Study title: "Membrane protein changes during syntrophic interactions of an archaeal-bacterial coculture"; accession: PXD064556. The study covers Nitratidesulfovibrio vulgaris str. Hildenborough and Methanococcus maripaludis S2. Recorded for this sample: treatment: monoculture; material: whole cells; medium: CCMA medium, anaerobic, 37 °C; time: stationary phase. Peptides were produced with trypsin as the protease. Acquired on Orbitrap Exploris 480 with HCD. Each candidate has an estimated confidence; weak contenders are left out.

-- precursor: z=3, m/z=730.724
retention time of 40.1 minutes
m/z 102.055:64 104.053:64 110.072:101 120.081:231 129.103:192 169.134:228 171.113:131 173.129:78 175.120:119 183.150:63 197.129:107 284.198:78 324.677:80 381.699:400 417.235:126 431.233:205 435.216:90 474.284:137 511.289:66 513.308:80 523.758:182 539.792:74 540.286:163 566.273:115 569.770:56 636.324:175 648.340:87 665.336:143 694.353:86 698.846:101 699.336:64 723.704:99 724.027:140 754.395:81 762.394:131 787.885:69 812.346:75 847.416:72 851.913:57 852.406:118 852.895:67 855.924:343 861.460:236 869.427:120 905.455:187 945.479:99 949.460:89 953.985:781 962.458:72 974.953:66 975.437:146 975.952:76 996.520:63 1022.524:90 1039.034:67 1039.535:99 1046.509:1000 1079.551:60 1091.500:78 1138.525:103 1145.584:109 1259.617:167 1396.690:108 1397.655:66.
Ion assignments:
175.12,y1
474.28,y3
949.46,y7
1046.51,y8
523.76,y8++
1145.58,y9
1259.62,y10
1396.69,y11
698.85,y11++
855.92,y15++
905.46,y16++
953.99,y17++
636.32,y17+++
1039.03,y19++
171.11,b2
284.20,b3
847.42,y15-NH3++
945.48,y17-NH3++
169.13,int(PV-CO)
197.13,int(PV)
511.29,int(PVGSGI)
110.07,imm(H)
1039.54,y19++ isotope
Ranking:
1) LGLPVGSGIHNVPSAW(+15.99)DWLR (confidence 70%)
Neutral mass: 2189.150 Da